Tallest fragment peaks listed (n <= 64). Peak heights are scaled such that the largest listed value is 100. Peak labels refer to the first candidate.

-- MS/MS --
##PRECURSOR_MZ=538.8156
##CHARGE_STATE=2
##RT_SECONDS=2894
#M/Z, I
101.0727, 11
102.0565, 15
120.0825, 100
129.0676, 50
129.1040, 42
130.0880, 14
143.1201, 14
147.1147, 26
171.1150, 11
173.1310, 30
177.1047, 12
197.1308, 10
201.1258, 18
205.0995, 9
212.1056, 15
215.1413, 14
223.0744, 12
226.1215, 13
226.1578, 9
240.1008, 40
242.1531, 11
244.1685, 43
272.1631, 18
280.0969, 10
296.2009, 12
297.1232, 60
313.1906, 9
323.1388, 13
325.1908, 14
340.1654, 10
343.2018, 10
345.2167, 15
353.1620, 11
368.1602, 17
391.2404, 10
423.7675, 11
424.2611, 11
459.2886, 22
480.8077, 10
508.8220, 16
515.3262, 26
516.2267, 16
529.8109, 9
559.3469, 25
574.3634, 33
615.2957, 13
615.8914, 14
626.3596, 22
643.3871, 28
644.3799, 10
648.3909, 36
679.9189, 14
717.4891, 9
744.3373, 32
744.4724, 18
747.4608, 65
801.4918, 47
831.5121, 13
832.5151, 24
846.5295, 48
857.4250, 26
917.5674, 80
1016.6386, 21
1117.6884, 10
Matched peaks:
| m/z | ion |
|---|---|
| 147.11 | y1 |
| 574.36 | y6 |
| 744.47 | y8 |
| 801.49 | y9 |
| 129.07 | b2 |
| 129.10 | y1-H2O |
| 130.09 | y1-NH3 |
| 101.07 | a2 |
| 529.81 | prec-H2O²⁺ |
| 272.16 | internal GTL |
| 120.08 | imm. F |
Possible sequences:
* AGFGGIGGTLVK | 0.90
Calculated mass: 1075.6026 Da | Error: +13.0 ppm | Explained intensity: 26% | Bond coverage: 5 of 11 | Residues whose order the peaks leave open: A1-G2, G5-I6, G7-V11
Apparently also in the isolation window: NTHYVELIQGITPK/3 at m/z 538.30, with y2 244.17, y3 345.22, b3 353.16, y5 515.33, b4 516.23, b5 615.30, y6 643.39, b6 744.34, b7 857.43

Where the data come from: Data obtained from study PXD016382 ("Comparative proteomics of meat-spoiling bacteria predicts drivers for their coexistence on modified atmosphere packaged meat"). Conditions of this sample: material: bacterial cells; medium: meat simulation medium; time: exponential growth phase. The proteins had been digested by trypsin. Instrument = Q Exactive HF-X; fragmentation = HCD.